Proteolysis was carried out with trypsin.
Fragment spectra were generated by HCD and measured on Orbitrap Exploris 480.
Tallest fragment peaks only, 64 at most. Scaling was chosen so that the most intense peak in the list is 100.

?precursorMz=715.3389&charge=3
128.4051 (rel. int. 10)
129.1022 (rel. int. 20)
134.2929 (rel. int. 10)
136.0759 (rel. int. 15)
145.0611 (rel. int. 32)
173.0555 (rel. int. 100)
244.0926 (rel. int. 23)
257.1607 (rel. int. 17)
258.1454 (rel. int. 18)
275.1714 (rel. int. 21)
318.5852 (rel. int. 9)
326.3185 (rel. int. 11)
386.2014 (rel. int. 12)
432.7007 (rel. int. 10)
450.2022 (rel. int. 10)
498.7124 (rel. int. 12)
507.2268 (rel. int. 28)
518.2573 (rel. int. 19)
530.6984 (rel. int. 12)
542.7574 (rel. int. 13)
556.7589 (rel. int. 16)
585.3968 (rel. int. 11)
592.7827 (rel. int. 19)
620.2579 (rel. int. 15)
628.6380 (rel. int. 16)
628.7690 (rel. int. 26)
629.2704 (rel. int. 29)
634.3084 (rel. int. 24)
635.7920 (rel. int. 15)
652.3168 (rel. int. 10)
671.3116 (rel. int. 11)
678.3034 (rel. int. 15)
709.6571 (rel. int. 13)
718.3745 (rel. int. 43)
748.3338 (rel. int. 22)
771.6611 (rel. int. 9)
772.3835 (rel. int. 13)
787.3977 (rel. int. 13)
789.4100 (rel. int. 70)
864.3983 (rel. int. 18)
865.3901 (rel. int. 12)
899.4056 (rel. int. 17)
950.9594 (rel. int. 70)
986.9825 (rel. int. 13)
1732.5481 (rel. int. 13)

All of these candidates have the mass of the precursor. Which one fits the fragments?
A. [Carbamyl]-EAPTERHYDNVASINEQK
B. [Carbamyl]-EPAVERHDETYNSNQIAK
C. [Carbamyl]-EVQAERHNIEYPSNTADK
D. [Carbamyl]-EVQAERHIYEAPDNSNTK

[Carbamyl]-EAPTERHYDNVASINEQK, labeled A.

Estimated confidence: 0.90
Matched peaks: 129.1022 y1-H2O; 136.0759 imm Y; 145.0611 a1; 173.0555 b1; 244.0926 b2; 257.1607 y2-H2O; 258.1454 y2-NH3; 275.1714 y2; 386.2014 y3-H2O; 432.7007 b7++; 518.2573 y4; 620.2579 b10-NH3++; 628.7690 b10++; 629.2704 b10++ iso1; 634.3084 y16+++; 678.3034 b11++; 709.6571 p-NH3+++; 718.3745 y6; 748.3338 b13-H2O++; 772.3835 y7-NH3; 787.3977 y13++; 789.4100 y7; 864.3983 b7; 950.9594 y16++